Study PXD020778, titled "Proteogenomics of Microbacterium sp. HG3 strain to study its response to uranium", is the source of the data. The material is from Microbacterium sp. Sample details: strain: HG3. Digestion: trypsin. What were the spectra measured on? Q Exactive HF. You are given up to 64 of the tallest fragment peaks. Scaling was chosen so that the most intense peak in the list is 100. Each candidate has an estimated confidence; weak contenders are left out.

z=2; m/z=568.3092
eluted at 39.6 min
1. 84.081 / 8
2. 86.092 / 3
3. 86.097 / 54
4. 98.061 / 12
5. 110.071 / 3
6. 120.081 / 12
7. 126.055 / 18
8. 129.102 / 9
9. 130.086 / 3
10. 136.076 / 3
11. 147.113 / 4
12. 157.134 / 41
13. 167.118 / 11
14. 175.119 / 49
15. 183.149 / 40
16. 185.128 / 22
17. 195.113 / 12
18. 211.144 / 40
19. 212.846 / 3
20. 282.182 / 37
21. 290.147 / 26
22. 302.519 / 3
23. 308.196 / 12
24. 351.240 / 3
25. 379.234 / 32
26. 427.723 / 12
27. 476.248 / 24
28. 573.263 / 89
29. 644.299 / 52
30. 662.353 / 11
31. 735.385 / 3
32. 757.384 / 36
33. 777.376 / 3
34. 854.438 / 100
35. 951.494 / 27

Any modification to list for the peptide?
Nope.

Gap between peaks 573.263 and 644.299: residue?
The gap equals 71.036 and corresponds to alanine (A), which has a residue mass of 71.037.

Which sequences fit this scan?
ALPPLAPGEDR
Match confidence: very high, 99%

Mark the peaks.
86.097 immonium L/I
157.134 a2
167.118 b2-H2O
175.119 y1
183.149 internal-LP-CO
185.128 b2
195.113 internal-PP
211.144 internal-LP
282.182 b3
290.147 y2
308.196 internal-LPP
351.240 a4
379.234 b4
427.723 y8(2+)
476.248 y9(2+)
573.263 y5
644.299 y6
757.384 y7
854.438 y8
951.494 y9